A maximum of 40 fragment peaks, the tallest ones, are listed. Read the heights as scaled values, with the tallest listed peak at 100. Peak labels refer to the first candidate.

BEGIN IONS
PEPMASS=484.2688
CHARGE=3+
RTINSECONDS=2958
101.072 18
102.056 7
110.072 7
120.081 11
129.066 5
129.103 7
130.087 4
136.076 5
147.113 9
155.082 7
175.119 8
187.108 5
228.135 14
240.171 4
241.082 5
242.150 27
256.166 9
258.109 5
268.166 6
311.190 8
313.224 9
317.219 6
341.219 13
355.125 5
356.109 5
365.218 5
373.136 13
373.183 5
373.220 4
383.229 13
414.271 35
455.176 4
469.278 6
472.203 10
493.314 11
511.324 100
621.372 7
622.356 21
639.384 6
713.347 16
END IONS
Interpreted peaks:
| m/z | ion |
|---|---|
| 147.11 | y1 |
| 317.22 | y3 |
| 414.27 | y4 |
| 511.32 | y5 |
| 256.17 | y5++ |
| 639.38 | y6 |
| 129.07 | b2 |
| 242.15 | b3 |
| 341.22 | b4 |
| 469.28 | b5 |
| 713.35 | b7 |
| 129.10 | y1-H2O |
| 130.09 | y1-NH3 |
| 622.36 | y6-NH3 |
| 101.07 | a2 |
| 313.22 | a4 |
| 155.08 | int(PG) |
| 228.14 | int(VQ) |
| 258.11 | int(QE) |
| 268.17 | int(PGL) |
| 355.13 | int(QED-H2O) |
| 365.22 | int(PPGL) |
| 373.14 | int(QED) |
| 472.20 | int(VQED) |
| 102.06 | immonium E |
Leading candidate: AGIVQEDVQPPGLK
Certainty: almost certain
PTMs: none
Chemical formula: C64H107N17O21
Calculated monoisotopic mass: 1449.7827 Da
Share of listed intensity explained: 78%
Bond coverage: 10 of 13
Species: Homo sapiens
Observed mass: 1449.785 Da

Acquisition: Organism(s): Homo sapiens. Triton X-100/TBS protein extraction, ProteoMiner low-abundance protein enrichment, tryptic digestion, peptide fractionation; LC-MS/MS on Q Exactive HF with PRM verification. Sample details: material: kidney tissue; method: LC-MS/MS, Q Exactive HF. The digest was prepared with trypsin. Fragmentation: HCD.